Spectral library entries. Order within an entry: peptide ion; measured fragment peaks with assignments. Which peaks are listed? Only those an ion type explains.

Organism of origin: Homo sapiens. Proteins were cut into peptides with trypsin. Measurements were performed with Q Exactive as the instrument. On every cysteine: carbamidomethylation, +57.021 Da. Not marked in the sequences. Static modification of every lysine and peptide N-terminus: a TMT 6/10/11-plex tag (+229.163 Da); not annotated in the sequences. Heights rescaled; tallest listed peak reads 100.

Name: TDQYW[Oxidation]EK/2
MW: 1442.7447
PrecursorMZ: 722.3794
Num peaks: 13
230.170 100 intact tag
331.218 7 b1
376.275 50 y1
446.245 68 b2
505.316 13 y2
546.310 9 a3
574.303 34 b3
689.381 28 y3-H2O
707.397 11 y3
709.370 26 a4
737.372 10 b4
939.438 8 b5
1068.474 8 b6
Est. probability: 0.90